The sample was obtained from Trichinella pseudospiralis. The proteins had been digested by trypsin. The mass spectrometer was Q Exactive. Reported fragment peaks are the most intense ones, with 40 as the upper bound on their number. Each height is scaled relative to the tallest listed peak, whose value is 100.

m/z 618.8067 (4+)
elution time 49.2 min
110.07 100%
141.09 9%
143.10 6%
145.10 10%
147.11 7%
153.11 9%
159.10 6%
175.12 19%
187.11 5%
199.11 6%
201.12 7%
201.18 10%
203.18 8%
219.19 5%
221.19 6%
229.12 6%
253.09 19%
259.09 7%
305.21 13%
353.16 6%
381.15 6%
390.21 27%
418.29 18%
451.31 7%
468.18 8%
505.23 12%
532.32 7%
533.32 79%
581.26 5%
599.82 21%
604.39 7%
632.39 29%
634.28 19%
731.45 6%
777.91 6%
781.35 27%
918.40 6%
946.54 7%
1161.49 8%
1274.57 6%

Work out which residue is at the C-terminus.
Arginine, written R.

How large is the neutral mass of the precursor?
In daltons, 2471.198, from (m/z − 1.00728) × 4.

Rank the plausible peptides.
(itraq8)-IDVVSGAHDIENHFEDSQR
Est. probability: 99%

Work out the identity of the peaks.
110.07 H immonium
175.12 y1
187.11 internal VS
201.12 internal DI-CO
229.12 internal DI
253.09 internal HD
353.16 internal SGAH
381.15 internal ENH
390.21 y3
418.29 b1
505.23 y4
533.32 b2
581.26 y9²⁺
599.82 b9²⁺
604.39 a3
632.39 b3
634.28 y5
731.45 b4
777.91 b12²⁺
781.35 y6
918.40 y7
946.54 b7
1161.49 y9
1274.57 y10

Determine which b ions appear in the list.
b1, b2, b3, b4, b7, b9 and b12.

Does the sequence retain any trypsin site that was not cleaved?
There are none.

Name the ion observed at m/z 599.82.
m/z 599.82: b9²⁺, the first 9 residues (IDVVSGAHD), charge 2+.